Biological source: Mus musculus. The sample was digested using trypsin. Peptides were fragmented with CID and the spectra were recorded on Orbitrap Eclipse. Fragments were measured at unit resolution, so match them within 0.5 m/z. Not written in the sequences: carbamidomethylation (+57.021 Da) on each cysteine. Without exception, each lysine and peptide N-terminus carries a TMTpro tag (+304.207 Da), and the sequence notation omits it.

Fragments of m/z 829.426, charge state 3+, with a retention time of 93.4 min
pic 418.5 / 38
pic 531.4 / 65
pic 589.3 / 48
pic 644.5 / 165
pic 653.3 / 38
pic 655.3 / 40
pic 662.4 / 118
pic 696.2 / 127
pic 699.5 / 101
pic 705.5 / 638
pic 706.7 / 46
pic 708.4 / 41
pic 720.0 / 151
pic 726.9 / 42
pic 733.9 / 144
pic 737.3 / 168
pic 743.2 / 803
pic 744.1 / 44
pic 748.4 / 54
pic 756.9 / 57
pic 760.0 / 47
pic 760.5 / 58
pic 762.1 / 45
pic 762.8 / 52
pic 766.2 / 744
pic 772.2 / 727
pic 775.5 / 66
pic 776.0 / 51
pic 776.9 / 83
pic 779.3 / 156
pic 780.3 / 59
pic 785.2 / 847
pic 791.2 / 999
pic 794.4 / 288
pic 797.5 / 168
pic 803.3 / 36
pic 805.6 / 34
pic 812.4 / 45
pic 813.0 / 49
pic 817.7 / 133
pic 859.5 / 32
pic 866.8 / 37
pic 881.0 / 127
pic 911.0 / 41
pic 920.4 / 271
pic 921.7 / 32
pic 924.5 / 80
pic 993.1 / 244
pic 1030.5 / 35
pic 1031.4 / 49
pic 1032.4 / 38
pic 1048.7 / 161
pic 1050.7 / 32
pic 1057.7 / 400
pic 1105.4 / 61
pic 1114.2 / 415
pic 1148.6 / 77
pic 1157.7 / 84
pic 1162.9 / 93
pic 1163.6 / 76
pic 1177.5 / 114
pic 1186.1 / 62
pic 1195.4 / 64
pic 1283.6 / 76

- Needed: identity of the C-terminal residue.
  P (proline).

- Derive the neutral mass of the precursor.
  Computed: 2485.256 Da. Method: (m/z − 1.00728) × 3.

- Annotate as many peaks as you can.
  y9 920.4; y11 +FQ 1195.4; y12²⁺ +N 655.3; b1 +I 418.5; b2 +I 531.4; b3 +I 644.5; b11²⁺ 812.4; b12²⁺ +H 881.0; b13²⁺ +S 924.5; b14²⁺ +H 993.1; b14³⁺ 662.4; b15²⁺ +E 1057.7; b15³⁺ 705.5; b16²⁺ +L 1114.2; b16³⁺ 743.2; b17²⁺ +S 1157.7; b17³⁺ 772.2; b18²⁺ +G 1186.1; b18³⁺ 791.2; y7-H2O 708.4; y13²⁺ or b9²⁺ 720.0; b6 or b15-H2O²⁺ 1048.7

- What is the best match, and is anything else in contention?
  IIIFEQENFQGHSHELSGP (secure, 99%)

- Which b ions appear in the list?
  b1, b2, b3, b11, b12, b13, b14, b15, b16, b17 and b18.